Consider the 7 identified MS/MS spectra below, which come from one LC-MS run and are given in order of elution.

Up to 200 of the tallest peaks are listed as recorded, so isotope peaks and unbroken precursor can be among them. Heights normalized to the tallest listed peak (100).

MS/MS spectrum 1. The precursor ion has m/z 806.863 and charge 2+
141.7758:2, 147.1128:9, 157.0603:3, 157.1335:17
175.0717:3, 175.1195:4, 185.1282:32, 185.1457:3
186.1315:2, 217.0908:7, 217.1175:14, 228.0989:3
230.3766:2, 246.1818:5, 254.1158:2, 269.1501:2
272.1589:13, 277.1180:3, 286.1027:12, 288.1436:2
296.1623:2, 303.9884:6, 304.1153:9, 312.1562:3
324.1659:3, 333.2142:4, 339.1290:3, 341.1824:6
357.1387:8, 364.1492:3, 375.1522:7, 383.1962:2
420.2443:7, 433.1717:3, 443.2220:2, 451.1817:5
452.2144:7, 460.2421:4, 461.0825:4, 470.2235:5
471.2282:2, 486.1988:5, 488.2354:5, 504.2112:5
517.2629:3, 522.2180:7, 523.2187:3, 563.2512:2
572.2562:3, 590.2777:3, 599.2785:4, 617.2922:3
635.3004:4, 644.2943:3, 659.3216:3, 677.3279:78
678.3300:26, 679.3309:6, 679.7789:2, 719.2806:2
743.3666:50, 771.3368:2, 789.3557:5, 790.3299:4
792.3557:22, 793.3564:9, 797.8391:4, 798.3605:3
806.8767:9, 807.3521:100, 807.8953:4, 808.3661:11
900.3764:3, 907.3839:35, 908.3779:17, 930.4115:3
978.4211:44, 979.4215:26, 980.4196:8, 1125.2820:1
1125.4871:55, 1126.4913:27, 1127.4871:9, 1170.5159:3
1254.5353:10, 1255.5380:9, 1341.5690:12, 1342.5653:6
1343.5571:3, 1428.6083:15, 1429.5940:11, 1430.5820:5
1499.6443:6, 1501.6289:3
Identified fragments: 147.1128 is y1, 246.1818 is y2, 333.2142 is y3, 420.2443 is y4, 677.3279 is y6, 792.3557 is y7, 907.3839 is y8, 978.4211 is y9, 1125.4871 is y10, 563.2512 is y10++, 1254.5353 is y11, 1341.5690 is y12, 1428.6083 is y13, 1499.6443 is y14, 185.1282 is b2, 272.1589 is b3, 488.2354 is b5, 635.3004 is b6, 659.3216 is y6-H2O, 341.1824 is b4-H2O, 470.2235 is b5-H2O, 617.2922 is b6-H2O, 157.1335 is a2, 460.2421 is a5, 798.3605 is parent-NH3++, 157.0603 is SS-H2O internal, 175.0717 is SS internal, 277.1180 is EF internal, 286.1027 is SSE-H2O internal, 304.1153 is SSE internal, 364.1492 is SEF internal, 375.1522 is ASSE internal, 451.1817 is SSEF internal, 186.1315 is b2 isotope, 471.2282 is b5-H2O isotope, 678.3300 is y6 isotope, 679.3309 is y6 2nd isotope, 793.3564 is y7 isotope, 979.4215 is y9 isotope, 980.4196 is y9 2nd isotope, 1126.4913 is y10 isotope, 1127.4871 is y10 2nd isotope, 1255.5380 is y11 isotope, 1342.5653 is y12 isotope, 1343.5571 is y12 2nd isotope
Interpretation: IASSEFADDPC[+57.0215]SSVK
Certainty: 99%
Calculated monoisotopic mass: 1611.7087 Da
Bond coverage: 13 of 14
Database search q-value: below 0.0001

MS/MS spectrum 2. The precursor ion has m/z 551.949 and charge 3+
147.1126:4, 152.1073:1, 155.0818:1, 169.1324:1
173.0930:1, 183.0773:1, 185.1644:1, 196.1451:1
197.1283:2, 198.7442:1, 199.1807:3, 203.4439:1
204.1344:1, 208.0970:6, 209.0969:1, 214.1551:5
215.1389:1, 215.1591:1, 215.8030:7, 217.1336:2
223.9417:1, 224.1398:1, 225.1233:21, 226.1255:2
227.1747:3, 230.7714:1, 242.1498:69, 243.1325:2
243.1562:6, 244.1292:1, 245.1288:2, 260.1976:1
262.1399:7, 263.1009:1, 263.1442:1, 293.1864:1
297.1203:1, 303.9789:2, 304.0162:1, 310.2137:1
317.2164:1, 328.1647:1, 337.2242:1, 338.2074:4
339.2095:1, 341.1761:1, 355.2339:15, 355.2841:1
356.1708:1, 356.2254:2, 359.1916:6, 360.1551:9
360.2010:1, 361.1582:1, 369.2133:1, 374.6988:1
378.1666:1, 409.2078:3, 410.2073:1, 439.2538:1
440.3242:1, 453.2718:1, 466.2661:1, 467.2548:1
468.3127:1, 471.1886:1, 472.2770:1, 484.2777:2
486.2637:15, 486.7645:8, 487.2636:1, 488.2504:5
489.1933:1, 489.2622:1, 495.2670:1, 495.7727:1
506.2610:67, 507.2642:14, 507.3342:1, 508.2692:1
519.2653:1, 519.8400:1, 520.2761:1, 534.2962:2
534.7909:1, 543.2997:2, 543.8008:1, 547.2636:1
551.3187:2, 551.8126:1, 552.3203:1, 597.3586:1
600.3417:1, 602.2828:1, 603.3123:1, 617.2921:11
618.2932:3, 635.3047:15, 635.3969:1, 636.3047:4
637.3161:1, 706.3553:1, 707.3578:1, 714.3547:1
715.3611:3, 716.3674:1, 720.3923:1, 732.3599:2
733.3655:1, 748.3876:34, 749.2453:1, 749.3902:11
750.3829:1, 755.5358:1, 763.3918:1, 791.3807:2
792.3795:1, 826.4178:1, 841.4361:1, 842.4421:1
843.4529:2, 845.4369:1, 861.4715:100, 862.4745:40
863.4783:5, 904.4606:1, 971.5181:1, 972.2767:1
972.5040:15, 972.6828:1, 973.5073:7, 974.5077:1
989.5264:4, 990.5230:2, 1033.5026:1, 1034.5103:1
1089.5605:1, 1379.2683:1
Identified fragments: 147.1126 is y1, 262.1399 is y2, 359.1916 is y3, 472.2770 is y4, 603.3123 is y5, 732.3599 is y6, 845.4369 is y7, 1089.5605 is y9, 244.1292 is y2-H2O, 714.3547 is y6-H2O, 488.2504 is y8-NH3++, 183.0773 is b2-H2O, 297.1203 is b3-H2O, 547.2636 is b5-H2O, 791.3807 is b7-H2O, 904.4606 is b8-H2O, 1033.5026 is b9-H2O, 173.0930 is a2, 263.1442 is y2 isotope, 733.3655 is y6 isotope, 792.3795 is b7-H2O isotope, 1034.5103 is b9-H2O isotope
Interpretation: EANIHPFIEMLPDK
Certainty: 90%
Calculated monoisotopic mass: 1652.8232 Da
Bond coverage: 8 of 13
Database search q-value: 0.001
Looks chimeric with: LQLLEPFDK (2+), giving 242.1498 is b2, 355.2339 is b3, 409.2078 is y3, 506.2610 is y4, 597.3586 is b5, 635.3047 is y5, 748.3876 is y6, 861.4715 is y7, 989.5264 is y8

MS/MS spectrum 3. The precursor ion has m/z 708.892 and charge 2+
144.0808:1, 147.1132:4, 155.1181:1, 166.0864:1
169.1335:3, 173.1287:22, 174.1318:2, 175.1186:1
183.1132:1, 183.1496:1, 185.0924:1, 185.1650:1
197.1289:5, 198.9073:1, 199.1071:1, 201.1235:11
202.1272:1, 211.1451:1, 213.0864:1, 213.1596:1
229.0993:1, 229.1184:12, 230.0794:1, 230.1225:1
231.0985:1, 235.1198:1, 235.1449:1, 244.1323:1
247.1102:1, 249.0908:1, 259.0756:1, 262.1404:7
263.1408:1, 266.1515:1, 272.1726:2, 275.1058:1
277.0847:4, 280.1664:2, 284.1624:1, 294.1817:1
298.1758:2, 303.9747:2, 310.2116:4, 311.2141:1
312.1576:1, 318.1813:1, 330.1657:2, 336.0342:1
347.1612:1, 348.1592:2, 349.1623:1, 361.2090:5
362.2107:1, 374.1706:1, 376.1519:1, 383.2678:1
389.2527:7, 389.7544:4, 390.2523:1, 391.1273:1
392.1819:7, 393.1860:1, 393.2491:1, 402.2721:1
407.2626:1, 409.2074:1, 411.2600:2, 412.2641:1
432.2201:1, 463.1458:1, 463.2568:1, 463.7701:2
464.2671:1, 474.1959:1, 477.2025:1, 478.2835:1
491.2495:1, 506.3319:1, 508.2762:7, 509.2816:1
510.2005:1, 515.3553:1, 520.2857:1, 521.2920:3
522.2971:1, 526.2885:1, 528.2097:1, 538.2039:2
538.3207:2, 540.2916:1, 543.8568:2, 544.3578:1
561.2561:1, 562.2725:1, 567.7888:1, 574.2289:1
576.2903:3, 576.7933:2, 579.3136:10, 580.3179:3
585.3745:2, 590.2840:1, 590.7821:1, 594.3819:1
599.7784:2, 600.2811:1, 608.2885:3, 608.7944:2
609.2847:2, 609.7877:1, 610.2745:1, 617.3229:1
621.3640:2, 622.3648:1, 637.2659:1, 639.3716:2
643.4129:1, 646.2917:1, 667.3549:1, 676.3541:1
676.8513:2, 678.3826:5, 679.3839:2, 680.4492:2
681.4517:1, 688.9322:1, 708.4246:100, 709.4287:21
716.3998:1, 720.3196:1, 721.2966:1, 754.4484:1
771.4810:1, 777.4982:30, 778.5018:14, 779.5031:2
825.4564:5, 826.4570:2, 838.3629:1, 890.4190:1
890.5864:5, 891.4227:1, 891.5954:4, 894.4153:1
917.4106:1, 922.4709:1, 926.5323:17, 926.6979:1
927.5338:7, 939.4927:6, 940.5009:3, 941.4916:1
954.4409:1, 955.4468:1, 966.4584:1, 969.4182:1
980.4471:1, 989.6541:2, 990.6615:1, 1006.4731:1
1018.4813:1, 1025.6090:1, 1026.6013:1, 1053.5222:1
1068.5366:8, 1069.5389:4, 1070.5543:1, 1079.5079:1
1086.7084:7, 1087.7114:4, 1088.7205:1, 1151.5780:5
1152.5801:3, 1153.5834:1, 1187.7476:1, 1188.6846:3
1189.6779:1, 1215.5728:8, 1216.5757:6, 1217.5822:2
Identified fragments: 175.1186 is y1, 617.3229 is y5, 716.3998 is y6, 926.5323 is y8, 463.7701 is y8++, 1025.6090 is y9, 1188.6846 is y10, 229.1184 is b2, 392.1819 is b3, 491.2495 is b4, 374.1706 is b3-H2O, 201.1235 is a2, 463.2568 is a4, 202.1272 is a2 isotope, 230.1225 is b2 isotope, 393.1860 is b3 isotope, 927.5338 is y8 isotope, 1189.6779 is y10 isotope
Interpretation: VEYVPLVEEALR
Certainty: 99%
Calculated monoisotopic mass: 1415.7660 Da
Bond coverage: 6 of 11
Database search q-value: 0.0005
Looks chimeric with: TVM[+15.9949]ENFVAFVDK (2+), giving 147.1132 is y1, 262.1404 is y2, 348.1592 is b3, 361.2090 is y3, 477.2025 is b4, 508.2762 is y4, 579.3136 is y5, 678.3826 is y6, 825.4564 is y7, 939.4927 is y8, 1068.5366 is y9, 1215.5728 is y10

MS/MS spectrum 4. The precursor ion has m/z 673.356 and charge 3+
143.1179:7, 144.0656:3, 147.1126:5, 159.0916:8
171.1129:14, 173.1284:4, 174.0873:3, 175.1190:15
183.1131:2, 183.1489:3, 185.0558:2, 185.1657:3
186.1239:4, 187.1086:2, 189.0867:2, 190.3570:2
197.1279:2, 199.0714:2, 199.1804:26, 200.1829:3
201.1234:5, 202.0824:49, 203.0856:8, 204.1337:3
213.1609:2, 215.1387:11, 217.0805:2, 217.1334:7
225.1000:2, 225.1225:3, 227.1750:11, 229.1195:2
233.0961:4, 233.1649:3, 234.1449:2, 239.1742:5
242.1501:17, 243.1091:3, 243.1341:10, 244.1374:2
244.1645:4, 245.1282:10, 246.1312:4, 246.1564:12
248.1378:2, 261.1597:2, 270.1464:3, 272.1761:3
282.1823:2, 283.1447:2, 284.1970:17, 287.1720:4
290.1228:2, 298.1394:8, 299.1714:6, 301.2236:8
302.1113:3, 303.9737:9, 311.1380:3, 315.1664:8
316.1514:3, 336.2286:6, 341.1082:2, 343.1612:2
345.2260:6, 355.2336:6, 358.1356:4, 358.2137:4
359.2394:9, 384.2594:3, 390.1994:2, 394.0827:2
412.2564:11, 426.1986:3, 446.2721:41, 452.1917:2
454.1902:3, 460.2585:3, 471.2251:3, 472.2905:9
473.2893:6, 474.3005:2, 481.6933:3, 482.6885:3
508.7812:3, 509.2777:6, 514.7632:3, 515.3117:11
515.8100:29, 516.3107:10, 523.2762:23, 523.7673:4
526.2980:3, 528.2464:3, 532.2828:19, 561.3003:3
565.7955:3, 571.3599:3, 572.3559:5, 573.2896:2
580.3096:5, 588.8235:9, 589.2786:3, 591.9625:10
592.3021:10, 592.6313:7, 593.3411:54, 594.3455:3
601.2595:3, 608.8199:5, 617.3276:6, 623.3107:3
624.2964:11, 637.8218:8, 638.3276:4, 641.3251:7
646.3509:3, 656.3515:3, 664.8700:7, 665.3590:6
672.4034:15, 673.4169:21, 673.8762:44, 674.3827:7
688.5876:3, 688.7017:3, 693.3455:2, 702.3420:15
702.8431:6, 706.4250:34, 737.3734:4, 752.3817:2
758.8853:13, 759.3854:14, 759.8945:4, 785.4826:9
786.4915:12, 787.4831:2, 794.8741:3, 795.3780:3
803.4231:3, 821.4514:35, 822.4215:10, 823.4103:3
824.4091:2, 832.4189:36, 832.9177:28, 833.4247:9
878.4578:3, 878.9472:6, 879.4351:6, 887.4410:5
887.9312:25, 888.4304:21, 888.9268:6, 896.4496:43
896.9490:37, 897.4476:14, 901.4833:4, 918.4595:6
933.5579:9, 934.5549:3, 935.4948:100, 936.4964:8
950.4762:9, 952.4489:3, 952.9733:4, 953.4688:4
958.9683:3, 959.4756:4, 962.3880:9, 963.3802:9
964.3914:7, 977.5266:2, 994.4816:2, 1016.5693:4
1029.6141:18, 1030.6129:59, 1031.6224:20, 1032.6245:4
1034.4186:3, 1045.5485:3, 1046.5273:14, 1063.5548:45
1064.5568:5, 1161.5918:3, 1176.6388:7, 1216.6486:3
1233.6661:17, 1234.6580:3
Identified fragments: 175.1190 is y1, 246.1564 is y2, 345.2260 is y3, 803.4231 is y7, 508.7812 is y9++, 637.8218 is y11++, 702.3420 is y12++, 758.8853 is y13++, 832.4189 is y14++, 896.4496 is y15++, 227.1750 is b2, 355.2336 is b3, 823.4103 is y14-H2O++, 887.4410 is y15-H2O++, 887.9312 is y15-NH3++, 199.1804 is a2, 200.1829 is a2 isotope, 638.3276 is y11++ isotope, 702.8431 is y12++ isotope, 759.3854 is y13++ isotope, 832.9177 is y14++ isotope, 833.4247 is y14++ 2nd isotope, 888.4304 is y15-NH3++ isotope, 888.9268 is y15-NH3++ 2nd isotope, 896.9490 is y15++ isotope, 897.4476 is y15++ 2nd isotope
Interpretation: LIQFLEEEGRTLEDVAR
Certainty: 99%
Calculated monoisotopic mass: 2017.0480 Da
Bond coverage: 10 of 16
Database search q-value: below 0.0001
Looks chimeric with: LGLQNDLFSLAR (2+), giving 171.1129 is b2, 284.1970 is b3, 359.2394 is y3, 412.2564 is b4, 446.2721 is y4, 526.2980 is b5, 593.3411 is y5, 641.3251 is b6, 706.4250 is y6, 821.4514 is y7, 901.4833 is b8, 935.4948 is y8, 1063.5548 is y9, 1176.6388 is y10, 1233.6661 is y11

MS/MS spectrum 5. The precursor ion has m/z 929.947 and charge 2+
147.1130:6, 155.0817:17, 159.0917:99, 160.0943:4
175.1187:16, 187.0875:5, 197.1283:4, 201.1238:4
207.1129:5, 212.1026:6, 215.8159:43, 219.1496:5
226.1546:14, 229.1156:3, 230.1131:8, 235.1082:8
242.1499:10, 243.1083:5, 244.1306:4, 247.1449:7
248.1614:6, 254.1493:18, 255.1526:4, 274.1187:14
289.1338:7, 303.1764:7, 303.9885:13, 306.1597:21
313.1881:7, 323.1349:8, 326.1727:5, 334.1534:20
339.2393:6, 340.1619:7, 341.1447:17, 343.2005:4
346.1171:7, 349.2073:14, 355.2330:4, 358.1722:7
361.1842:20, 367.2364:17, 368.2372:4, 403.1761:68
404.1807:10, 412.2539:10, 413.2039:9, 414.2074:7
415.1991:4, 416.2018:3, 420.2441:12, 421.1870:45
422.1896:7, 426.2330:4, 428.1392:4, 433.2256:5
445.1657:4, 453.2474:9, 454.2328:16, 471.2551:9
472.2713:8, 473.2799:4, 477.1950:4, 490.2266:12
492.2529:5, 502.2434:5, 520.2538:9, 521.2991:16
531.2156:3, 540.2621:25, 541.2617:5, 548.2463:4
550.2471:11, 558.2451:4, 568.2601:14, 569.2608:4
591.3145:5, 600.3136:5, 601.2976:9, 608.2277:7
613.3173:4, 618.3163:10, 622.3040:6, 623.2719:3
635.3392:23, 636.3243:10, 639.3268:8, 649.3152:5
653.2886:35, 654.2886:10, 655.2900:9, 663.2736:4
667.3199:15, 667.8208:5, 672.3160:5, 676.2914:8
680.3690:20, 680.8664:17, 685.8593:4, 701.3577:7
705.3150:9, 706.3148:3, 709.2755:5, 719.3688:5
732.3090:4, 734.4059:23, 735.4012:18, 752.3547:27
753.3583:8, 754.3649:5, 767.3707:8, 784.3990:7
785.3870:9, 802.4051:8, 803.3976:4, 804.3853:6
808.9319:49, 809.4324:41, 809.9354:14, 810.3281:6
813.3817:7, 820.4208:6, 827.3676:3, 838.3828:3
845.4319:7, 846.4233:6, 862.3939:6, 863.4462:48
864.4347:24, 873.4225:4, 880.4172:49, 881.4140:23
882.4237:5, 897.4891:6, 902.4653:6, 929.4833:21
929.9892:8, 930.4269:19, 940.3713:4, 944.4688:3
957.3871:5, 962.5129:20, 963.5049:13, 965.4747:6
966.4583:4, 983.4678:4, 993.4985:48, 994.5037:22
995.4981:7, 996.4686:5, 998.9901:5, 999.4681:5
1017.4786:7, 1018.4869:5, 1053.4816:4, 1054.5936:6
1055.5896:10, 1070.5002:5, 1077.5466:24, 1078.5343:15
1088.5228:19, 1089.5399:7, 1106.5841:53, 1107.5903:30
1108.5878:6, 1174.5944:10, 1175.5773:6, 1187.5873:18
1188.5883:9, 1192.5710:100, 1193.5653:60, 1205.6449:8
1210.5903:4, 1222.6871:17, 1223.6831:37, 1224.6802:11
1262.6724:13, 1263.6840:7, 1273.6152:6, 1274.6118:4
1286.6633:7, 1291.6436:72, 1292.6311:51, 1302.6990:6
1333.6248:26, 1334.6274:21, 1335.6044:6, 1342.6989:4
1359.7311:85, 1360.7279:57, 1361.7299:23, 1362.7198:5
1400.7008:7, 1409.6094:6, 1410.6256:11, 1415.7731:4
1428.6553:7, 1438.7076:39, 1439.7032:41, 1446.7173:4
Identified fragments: 147.1130 is y1, 248.1614 is y2, 349.2073 is y3, 420.2441 is y4, 521.2991 is y5, 635.3392 is y6, 734.4059 is y7, 863.4462 is y8, 962.5129 is y9, 1077.5466 is y10, 1192.5710 is y11, 1291.6436 is y12, 1438.7076 is y13, 235.1082 is b2, 421.1870 is b3, 568.2601 is b4, 667.3199 is b5, 618.3163 is y6-NH3, 845.4319 is y8-H2O, 846.4233 is y8-NH3, 1273.6152 is y12-H2O, 804.3853 is y14-NH3++, 403.1761 is b3-H2O, 550.2471 is b4-H2O, 649.3152 is b5-H2O, 207.1129 is a2, 540.2621 is a4, 639.3268 is a5, 433.2256 is WFV internal, 520.2538 is SWFV internal, 159.0917 is imm(W), 160.0943 is imm(W) isotope, 404.1807 is b3-H2O isotope, 422.1896 is b3 isotope, 541.2617 is a4 isotope, 569.2608 is b4 isotope, 1193.5653 is y11 isotope, 1274.6118 is y12-H2O isotope, 1439.7032 is y13 isotope
Interpretation: FSWFVDDVEVNTATTK
Certainty: 90%
Calculated monoisotopic mass: 1857.8785 Da
Bond coverage: 14 of 15

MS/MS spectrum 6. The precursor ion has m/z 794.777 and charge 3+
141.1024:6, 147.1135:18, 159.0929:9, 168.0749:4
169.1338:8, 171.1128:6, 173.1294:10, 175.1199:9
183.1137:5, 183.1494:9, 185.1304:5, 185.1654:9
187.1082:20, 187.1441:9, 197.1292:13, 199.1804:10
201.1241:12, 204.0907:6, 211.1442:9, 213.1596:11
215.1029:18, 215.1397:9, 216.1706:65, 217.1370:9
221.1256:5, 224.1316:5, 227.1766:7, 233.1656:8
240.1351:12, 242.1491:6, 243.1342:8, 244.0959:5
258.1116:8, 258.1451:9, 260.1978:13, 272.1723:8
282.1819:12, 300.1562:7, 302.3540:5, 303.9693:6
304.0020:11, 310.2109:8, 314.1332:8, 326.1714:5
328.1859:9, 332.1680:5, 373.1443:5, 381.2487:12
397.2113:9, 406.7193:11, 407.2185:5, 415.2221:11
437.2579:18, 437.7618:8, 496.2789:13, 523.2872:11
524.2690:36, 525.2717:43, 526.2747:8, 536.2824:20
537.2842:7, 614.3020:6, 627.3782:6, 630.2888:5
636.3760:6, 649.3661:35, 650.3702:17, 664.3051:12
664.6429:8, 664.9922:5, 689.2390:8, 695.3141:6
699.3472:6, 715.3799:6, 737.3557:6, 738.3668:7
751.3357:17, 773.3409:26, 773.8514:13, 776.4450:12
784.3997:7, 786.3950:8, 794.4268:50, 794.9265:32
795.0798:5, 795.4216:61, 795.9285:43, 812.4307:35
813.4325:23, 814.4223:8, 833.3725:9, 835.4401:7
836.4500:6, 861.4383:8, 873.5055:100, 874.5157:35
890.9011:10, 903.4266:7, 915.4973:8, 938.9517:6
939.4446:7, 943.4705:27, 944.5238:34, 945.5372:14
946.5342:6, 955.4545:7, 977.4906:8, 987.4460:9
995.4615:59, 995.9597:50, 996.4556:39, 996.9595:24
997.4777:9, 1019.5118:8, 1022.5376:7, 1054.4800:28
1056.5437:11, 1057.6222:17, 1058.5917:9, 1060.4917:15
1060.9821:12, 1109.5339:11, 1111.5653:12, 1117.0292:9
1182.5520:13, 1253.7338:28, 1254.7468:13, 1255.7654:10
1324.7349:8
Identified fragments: 147.1135 is y1, 260.1978 is y2, 776.4450 is y8, 873.5055 is y9, 437.2579 is y9++, 944.5238 is y10, 1057.6222 is y11, 1253.7338 is y13, 627.3782 is y13++, 215.1029 is b2, 328.1859 is b3, 415.2221 is b4, 397.2113 is b4-H2O, 496.2789 is b5-H2O, 1111.5653 is b11-H2O, 187.1082 is a2, 282.1819 is LAP internal, 310.2109 is PVL internal, 381.2487 is APVL internal, 437.7618 is y9++ isotope, 874.5157 is y9 isotope, 1254.7468 is y13 isotope
Interpretation: DVLSVSQVTEAPVLAPTSTAGVLK
Certainty: 90%
Calculated monoisotopic mass: 2381.3054 Da
Bond coverage: 10 of 23
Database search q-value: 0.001

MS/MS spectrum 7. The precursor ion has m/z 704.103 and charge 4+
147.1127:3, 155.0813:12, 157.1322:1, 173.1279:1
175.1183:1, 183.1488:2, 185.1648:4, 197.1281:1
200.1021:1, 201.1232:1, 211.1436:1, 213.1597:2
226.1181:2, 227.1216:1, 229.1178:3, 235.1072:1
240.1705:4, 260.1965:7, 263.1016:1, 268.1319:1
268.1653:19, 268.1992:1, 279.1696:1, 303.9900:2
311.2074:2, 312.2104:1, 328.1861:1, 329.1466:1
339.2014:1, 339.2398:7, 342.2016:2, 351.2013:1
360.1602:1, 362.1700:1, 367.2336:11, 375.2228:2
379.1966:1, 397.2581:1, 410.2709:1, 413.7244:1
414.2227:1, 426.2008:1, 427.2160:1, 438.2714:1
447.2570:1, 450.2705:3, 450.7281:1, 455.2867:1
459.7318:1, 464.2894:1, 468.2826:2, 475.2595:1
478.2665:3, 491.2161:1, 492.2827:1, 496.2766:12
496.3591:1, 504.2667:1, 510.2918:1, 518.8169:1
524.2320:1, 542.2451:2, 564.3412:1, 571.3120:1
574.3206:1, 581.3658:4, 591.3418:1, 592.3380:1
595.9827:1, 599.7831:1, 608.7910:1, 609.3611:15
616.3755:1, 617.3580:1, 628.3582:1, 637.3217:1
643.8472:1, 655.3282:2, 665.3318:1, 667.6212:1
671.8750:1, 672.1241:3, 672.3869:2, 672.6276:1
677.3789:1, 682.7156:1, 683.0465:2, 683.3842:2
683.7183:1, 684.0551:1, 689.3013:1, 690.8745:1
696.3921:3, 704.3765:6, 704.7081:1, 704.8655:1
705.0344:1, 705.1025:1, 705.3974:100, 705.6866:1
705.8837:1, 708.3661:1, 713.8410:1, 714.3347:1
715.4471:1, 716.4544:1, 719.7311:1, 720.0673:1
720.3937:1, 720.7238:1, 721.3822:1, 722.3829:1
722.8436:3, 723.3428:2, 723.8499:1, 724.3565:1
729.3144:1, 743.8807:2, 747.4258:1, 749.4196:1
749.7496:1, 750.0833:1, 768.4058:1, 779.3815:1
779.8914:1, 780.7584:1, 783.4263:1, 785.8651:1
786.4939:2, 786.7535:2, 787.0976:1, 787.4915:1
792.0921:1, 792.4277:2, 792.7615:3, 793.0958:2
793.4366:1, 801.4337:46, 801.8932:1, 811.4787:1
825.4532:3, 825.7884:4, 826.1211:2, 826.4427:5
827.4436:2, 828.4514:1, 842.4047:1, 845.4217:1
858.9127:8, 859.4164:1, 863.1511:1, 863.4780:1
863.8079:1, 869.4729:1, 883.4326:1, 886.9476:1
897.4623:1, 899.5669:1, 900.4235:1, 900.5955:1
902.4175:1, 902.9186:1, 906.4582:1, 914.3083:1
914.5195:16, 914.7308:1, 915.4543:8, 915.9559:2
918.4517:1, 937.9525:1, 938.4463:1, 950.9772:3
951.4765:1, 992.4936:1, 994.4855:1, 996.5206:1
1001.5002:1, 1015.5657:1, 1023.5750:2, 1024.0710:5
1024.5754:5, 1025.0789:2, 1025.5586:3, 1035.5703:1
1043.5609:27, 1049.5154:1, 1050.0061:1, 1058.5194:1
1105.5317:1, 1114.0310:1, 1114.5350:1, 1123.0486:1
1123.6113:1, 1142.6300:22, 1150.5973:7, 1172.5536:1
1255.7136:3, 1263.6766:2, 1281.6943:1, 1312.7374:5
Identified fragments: 147.1127 is y1, 571.3120 is y6, 826.4427 is y9, 413.7244 is y9++, 608.7910 is b11++, 665.3318 is b12++, 722.8436 is b13++, 779.3815 is b14++, 902.4175 is b16++, 994.4855 is b18++, 599.7831 is b11-H2O++, 713.8410 is b13-H2O++, 414.2227 is y9++ isotope, 723.3428 is b13++ isotope, 723.8499 is b13++ 2nd isotope, 724.3565 is b13++ 3rd isotope, 827.4436 is y9 isotope, 828.4514 is y9 2nd isotope, 902.9186 is b16++ isotope
Interpretation: EHGSHPQQTTLLDLMDALPSAGPAAQK
Certainty: 90%
Calculated monoisotopic mass: 2812.3814 Da
Bond coverage: 8 of 26
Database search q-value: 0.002

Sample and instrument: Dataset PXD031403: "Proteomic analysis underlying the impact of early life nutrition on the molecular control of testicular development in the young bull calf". The sample originates from Bos taurus. Testis tissue homogenized, digested with PreOmics iST kit; label-free DDA on Q Exactive HF-X with M-Class UPLC, C18 column, 85 min gradient. Sample details: material: testes parenchyma. The sample was digested using trypsin. Precursor fragmentation: HCD.